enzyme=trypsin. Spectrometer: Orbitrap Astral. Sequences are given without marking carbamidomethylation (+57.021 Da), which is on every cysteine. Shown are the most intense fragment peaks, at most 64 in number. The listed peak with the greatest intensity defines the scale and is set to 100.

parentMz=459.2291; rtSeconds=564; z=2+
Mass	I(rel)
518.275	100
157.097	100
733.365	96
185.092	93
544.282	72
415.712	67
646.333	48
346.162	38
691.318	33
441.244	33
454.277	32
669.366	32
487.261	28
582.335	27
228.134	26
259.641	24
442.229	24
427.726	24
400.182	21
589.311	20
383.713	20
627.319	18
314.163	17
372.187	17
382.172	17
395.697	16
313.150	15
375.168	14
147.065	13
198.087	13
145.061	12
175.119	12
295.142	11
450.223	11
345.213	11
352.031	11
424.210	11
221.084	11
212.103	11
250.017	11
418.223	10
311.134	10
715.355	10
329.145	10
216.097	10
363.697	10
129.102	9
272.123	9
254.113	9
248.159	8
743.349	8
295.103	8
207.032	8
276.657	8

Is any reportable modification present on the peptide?
Yep: oxidation on M8.

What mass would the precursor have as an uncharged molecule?
Using (m/z − 1.00728) × 2, the mass is 916.444 Da.

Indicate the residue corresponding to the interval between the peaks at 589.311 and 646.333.
Taking the difference yields 57.022, in agreement with glycine (G), residue mass 57.021.

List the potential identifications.
* SPSGAPVM[Oxidation]R (0.99)

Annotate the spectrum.
145.061  internal-SG
157.097  a2
175.119  y1
185.092  b2
198.087  internal-SGA-H2O
216.097  internal-SGA
254.113  b3-H2O
259.641  y4++
272.123  b3
311.134  b4-H2O
313.150  internal-PSGA
329.145  b4
372.187  a5
382.172  b5-H2O
383.713  y8-CH4SO++
400.182  b5
415.712  y8++
450.223  precursor-H2O++
454.277  y4-CH4SO
518.275  y4
582.335  y6-CH4SO
589.311  y5
646.333  y6
669.366  y7-CH4SO
715.355  y7-H2O
733.365  y7

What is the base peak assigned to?
The peak at m/z 518.275 is y4: the last 4 residues (PVMR), charge 1+.

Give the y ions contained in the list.
y1, y4, y5, y6, y7 and y8.

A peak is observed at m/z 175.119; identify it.
m/z 175.119 is y1: the last residue (R), charge 1+.